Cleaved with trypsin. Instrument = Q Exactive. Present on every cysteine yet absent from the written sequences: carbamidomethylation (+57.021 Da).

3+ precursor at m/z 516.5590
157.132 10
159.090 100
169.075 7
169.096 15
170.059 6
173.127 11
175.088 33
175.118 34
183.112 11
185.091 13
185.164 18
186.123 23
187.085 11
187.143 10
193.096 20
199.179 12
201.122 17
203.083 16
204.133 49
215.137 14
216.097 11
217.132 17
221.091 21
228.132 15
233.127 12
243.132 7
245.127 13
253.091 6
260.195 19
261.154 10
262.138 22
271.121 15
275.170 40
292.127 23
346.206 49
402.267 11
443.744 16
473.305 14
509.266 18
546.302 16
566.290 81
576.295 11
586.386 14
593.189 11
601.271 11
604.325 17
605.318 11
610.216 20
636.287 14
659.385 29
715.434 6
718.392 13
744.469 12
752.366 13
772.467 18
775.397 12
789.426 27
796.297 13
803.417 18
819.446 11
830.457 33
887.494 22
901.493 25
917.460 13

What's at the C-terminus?
Lysine, written K.

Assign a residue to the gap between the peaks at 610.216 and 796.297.
A difference of 186.081 is observed; it matches tryptophan (W), residue mass 186.079.

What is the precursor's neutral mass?
Multiplying (m/z − 1.00728) by 3 gives a neutral mass of 1546.655 Da.

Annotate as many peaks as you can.
W immonium (159.09), y2-H2O (186.12), y2 (204.13), a2 (216.10), y3 (275.17), internal-GYA (292.13), y4 (346.21), y5 (509.27), y6 (566.29), b5-NH3 (593.19), b5 (610.22), y7 (752.37), b6 (796.30)

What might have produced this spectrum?
NENHDWWGYAAGK [very strong, 99%]